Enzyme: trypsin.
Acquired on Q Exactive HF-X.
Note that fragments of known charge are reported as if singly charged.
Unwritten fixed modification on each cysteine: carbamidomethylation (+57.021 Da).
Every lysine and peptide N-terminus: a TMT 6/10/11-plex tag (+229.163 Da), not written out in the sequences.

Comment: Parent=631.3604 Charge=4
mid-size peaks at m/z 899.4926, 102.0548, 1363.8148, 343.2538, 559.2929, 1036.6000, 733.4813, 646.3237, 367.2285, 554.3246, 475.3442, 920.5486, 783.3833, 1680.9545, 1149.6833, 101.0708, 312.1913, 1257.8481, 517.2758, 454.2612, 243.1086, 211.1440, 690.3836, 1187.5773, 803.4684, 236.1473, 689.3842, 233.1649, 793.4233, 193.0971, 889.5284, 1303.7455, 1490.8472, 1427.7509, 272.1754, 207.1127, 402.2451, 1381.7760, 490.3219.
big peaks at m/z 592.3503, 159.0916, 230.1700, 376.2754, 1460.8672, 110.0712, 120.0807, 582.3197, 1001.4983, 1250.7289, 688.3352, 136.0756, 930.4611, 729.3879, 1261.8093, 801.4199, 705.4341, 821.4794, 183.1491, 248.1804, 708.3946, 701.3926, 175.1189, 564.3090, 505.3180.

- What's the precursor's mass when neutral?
  2521.412 Da, found by subtracting 1.00728 from the m/z and multiplying the difference by 4.

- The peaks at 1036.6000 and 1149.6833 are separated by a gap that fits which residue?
  The interval measures 113.0833 and matches leucine or isoleucine (L/I), residue mass 113.0841.

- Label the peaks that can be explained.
  175.1189: y1+ +R
889.5284: y5+
1036.6000: y6+ +F
1149.6833: y7+ +L
1250.7289: y8+ +T
1363.8148: y9+ +I
1460.8672: y10+ +P
1680.9545: y12+ +GY
367.2285: b1+ +H
454.2612: b2+ +S
582.3197: b3+ +Q
729.3879: b4+ +F
899.4926: b6+ +IG
803.4684: y11-H2O++
564.3090: b3-H2O+
554.3246: a3+
701.3926: a4+
312.1913: internal PIT
101.0708: immonium Q
102.0548: immonium E
110.0712: immonium H
120.0807: immonium F
136.0756: immonium Y
230.1700: intact tag

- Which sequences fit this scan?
  HSQFIGYPITLFVEKER (prob. 99%)

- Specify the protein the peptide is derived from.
  Heat shock protein HSP 90-alpha (HSP90AA1, P07900), residues 210 to 226.

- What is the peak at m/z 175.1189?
  m/z 175.1189 represents y1+, namely the last residue (R), charge 1+.

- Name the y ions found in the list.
  y1, y5, y6, y7, y8, y9, y10 and y12.